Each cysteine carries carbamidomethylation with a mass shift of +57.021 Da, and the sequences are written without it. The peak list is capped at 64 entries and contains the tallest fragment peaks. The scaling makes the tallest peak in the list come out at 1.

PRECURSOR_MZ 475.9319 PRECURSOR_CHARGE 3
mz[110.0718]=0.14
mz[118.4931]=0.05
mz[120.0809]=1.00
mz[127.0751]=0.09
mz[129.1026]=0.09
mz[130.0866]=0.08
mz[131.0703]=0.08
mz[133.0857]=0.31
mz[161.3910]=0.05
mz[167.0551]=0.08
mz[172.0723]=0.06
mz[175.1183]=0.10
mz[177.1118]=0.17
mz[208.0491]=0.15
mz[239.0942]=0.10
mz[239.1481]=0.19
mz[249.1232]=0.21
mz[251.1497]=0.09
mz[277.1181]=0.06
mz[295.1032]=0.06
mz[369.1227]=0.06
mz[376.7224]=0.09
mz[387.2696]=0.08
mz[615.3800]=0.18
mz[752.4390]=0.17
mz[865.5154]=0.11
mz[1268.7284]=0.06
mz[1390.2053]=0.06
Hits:
  FENGLLHIDLVR | firm
Elemental formula: C65H104N18O18
Theoretical neutral mass: 1424.7776 Da
Precursor error: -2.6 ppm
Intensity explained: 58%
Backbone bonds with an ion: 6 of 11
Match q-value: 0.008
Observed mass: 1424.774 Da
Identified fragments: 110.0718 (imm(H)) | 120.0809 (imm(F)) | 172.0723 (int(NG)) | 175.1183 (y1) | 249.1232 (a2) | 251.1497 (int(LH)) | 277.1181 (b2) | 376.7224 (y6^2) | 387.2696 (y3) | 615.3800 (y5) | 752.4390 (y6) | 865.5154 (y7)

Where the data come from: Digest: trypsin. Acquisition details: instrument Q Exactive, fragmentation HCD.